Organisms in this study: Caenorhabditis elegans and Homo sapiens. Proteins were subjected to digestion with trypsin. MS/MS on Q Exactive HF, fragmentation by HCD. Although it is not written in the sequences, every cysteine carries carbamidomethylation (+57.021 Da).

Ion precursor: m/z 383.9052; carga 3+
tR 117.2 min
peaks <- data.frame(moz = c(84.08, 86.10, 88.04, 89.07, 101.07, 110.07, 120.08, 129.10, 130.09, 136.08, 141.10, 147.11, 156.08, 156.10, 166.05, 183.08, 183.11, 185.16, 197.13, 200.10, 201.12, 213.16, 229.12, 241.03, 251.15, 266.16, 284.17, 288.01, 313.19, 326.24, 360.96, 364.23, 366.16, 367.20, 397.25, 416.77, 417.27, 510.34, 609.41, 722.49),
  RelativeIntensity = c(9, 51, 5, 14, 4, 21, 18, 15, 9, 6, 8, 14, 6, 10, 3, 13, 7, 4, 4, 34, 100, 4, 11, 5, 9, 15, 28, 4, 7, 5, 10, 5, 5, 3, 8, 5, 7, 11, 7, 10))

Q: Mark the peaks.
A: y1 = 147.11; y2 = 284.17; y3 = 397.25; y4 = 510.34; y5 = 609.41; y6 = 722.49; b2 = 229.12; y1-18 = 129.10; y1-17 = 130.09; y2-18 = 266.16; y7-17^2 = 417.27; a1 = 88.04; a2 = 201.12; int LV-28 = 185.16; int AQ = 200.10; int LV = 213.16; int IH = 251.15; int IAQ = 313.19; int LVL = 326.24; int LIH = 364.23; K-17 immonium = 84.08; L/I immonium = 86.10; Q immonium = 101.07; H immonium = 110.07

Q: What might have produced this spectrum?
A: DIAQLVLIHK (near certain, 99%)

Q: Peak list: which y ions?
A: y1, y2, y3, y4, y5 and y6.

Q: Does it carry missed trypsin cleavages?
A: None.